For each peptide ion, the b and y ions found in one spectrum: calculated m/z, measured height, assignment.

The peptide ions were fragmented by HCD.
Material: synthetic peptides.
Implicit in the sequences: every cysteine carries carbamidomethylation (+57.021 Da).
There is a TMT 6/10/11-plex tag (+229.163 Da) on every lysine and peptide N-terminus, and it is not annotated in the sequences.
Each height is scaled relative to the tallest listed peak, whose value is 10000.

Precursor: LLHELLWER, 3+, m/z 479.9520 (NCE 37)
```text
175.119,2800 "y1"
297.202,5000 "b3^2"
304.162,700 "y2"
343.254,3501 "b1"
361.724,4700 "b4^2"
418.266,900 "b5^2"
456.338,10000 "b2"
474.808,100 "b6^2"
490.241,3000 "y3"
491.759,200 "y7^2"
593.397,2200 "b3"
603.325,3701 "y4"
716.409,3301 "y5"
722.440,900 "b4"
835.524,200 "b5"
845.452,2100 "y6"
982.510,100 "y7"
```

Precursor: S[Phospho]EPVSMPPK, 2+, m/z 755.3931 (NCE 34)
```text
376.276,4199 "y1"
397.169,1500 "b1"
473.328,1899 "y2"
526.211,1000 "b2"
570.381,10000 "y3"
701.422,1100 "y4"
722.332,400 "b4"
788.454,900 "y5"
887.522,100 "y6"
940.405,300 "b6"
984.575,1700 "y7"
1113.618,200 "y8"
```

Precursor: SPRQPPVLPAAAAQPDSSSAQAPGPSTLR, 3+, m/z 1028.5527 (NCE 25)
```text
175.119,200 "y1"
317.202,200 "b1"
349.711,100 "b4^2"
496.298,100 "b7^2"
552.840,500 "b8^2"
601.366,100 "b9^2"
630.357,100 "y6"
636.885,400 "b10^2"
672.404,800 "b11^2"
698.415,100 "b4"
707.922,1600 "b12^2"
727.410,2400 "y7"
735.863,2500 "y15^2"
743.441,2800 "b13^2"
798.447,800 "y8"
799.892,300 "y16^2"
807.470,10000 "b14^2"
835.411,200 "y17^2"
855.996,100 "b15^2"
913.510,1500 "b16^2"
926.505,400 "y9"
957.026,400 "b17^2"
990.493,500 "y21^2"
997.543,500 "y10"
1000.542,400 "b18^2"
1044.058,400 "b19^2"
1047.035,100 "y22^2"
1079.576,500 "b20^2"
1084.575,400 "y11"
1104.673,800 "b8"
1143.606,1400 "b21^2"
1171.607,400 "y12"
1179.124,2800 "b22^2"
1193.622,300 "y25^2"
1258.639,800 "y13"
1272.763,100 "b10"
1343.800,100 "b11"
1373.666,200 "y14"
1384.228,200 "y28^2"
1414.837,300 "b12"
1470.718,3799 "y15"
1485.874,400 "b13"
1598.777,300 "y16"
1613.932,600 "b14"
1669.814,300 "y17"
```

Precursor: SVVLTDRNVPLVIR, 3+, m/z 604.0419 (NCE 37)
```text
175.119,10000 "y1"
299.208,1000 "y5^2"
317.202,1000 "b1"
416.271,2000 "b2"
483.814,7998 "y8^2"
500.803,2000 "b7^2"
515.339,3000 "b3"
557.825,2000 "b8^2"
597.408,6001 "y5"
607.359,3000 "b9^2"
628.423,2000 "b4"
712.427,5000 "b11^2"
761.961,3999 "b12^2"
810.520,1000 "y7"
818.503,1000 "b13^2"
844.498,2000 "b6"
```

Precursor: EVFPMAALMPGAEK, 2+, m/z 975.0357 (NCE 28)
```text
359.213,300 "b1"
376.276,200 "y1"
458.281,400 "b2"
605.350,900 "b3"
730.430,900 "y5"
833.443,100 "b5"
861.470,300 "y6"
904.480,200 "b6"
974.554,1000 "y7"
975.517,10000 "b7"
1045.591,200 "y8"
1088.601,300 "b8"
1219.642,400 "b9"
1344.722,600 "y11"
1491.790,100 "y12"
```

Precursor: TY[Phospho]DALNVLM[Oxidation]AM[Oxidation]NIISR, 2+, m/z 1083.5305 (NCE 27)
```text
175.119,2500 "y1"
262.151,2300 "y2"
331.218,1100 "b1"
375.235,2200 "y3"
488.319,800 "y4"
574.248,600 "b2"
602.362,1200 "y5"
689.274,10000 "b3"
749.397,700 "y6"
760.312,1500 "b4"
820.435,1700 "y7"
873.396,2600 "b5"
967.470,1500 "y8"
987.439,2100 "b6"
1080.554,2400 "y9"
1086.507,3799 "b7"
1179.622,600 "y10"
1199.591,2100 "b8"
1293.665,1200 "y11"
1346.626,1100 "b9"
1406.749,600 "y12"
1477.786,3301 "y13"
1564.699,500 "b11"
```

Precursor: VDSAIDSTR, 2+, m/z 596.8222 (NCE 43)
```text
175.119,5298 "y1"
276.167,800 "y2"
329.239,1801 "b1"
363.199,10000 "y3"
444.266,3999 "b2"
478.226,700 "y4"
531.298,2800 "b3"
591.310,300 "y5"
602.335,6299 "b4"
662.347,400 "y6"
715.419,1500 "b5"
749.379,3999 "y7"
830.446,3999 "b6"
864.406,1600 "y8"
917.478,400 "b7"
```

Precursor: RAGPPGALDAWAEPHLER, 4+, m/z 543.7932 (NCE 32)
```text
175.119,900 "y1"
277.656,1700 "y4^2"
304.162,400 "y2"
326.182,6499 "y5^2"
390.704,100 "y6^2"
417.246,1500 "y3"
418.751,600 "b7^2"
426.222,400 "y7^2"
475.293,600 "b8^2"
514.330,100 "b3"
519.262,200 "y8^2"
532.806,7598 "b9^2"
554.305,1700 "y4"
568.325,10000 "b10^2"
585.976,200 "b15^3"
651.357,8301 "y5"
661.364,4399 "b11^2"
696.883,4199 "b12^2"
761.404,3799 "b13^2"
780.400,1600 "y6"
781.392,800 "y14^2"
851.437,2100 "y7"
1037.516,200 "y8"
1064.605,300 "b9"
1135.642,700 "b10"
```

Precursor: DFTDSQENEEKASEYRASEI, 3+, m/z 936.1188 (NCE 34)
```text
345.197,6152 "b1"
492.266,2307 "b2"
593.313,1538 "b3"
691.878,3076 "y10^2"
708.340,10000 "b4"
738.378,4614 "y6"
756.399,2307 "y11^2"
795.372,1538 "b5"
820.920,1538 "y12^2"
877.942,2307 "y13^2"
891.433,3076 "b11^2"
923.431,1538 "b6"
926.952,769 "b12^2"
954.453,1538 "y8"
970.468,1538 "b13^2"
1025.490,2307 "y9"
1034.989,4614 "b14^2"
1050.008,6924 "y16^2"
1052.473,1538 "b7"
1107.522,769 "y17^2"
1158.045,769 "y18^2"
1166.516,769 "b8"
1231.580,1538 "y19^2"
1295.559,769 "b9"
```